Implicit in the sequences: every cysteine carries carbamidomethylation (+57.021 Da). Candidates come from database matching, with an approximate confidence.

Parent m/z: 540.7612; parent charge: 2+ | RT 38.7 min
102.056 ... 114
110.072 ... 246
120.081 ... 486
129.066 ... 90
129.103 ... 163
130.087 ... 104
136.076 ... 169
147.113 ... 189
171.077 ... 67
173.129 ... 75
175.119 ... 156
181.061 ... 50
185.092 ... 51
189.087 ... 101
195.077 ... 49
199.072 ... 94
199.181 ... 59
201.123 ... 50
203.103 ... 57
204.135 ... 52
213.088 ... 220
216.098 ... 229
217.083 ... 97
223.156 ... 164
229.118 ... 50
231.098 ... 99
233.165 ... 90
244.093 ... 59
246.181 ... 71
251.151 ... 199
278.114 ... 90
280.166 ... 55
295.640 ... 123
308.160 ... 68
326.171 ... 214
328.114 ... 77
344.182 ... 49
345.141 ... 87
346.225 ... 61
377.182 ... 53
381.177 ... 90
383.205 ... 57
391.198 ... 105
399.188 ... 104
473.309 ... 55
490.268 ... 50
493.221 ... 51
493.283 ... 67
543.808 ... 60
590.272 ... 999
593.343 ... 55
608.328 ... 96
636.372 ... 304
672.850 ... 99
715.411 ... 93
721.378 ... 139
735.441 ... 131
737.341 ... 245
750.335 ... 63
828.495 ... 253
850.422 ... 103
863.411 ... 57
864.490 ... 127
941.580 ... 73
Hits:
1. ETLFPTCGR, 99%
Monoisotopic mass: 1079.5070 Da
Error: +0.8 ppm
Matched intensity: 36%
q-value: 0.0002
Order not fixed by the main ion series: E1-T2, T6-G8
Fragment matches: 102.056: a1+ | 120.081: immonium F | 175.119: y1+ | 203.103: a2+ | 213.088: b2-H2O+ | 231.098: b2+ | 295.640: y5++ | 326.171: b3-H2O+ | 344.182: b3+ | 493.221: y4+ | 590.272: y5+ | 737.341: y6+ | 850.422: y7+
Probable co-eluting peptide: TNEVYNLVK, charge 2, m/z 540.29; its peaks: 147.113: y1+ | 216.098: b2+ | 246.181: y2+ | 345.141: b3+ | 473.309: y4+ | 636.372: y5+ | 735.441: y6+

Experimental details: Source species: Mus musculus. Experimental condition: strain: T. gondii ME49 expressing GFP and luciferase; material: bone marrow-derived dendritic cells; treatment: Toxoplasma gondii infection; time: 2 h post-infection. Enzymatic digestion was performed using trypsin. Fragment spectra were generated by HCD and measured on Q Exactive HF.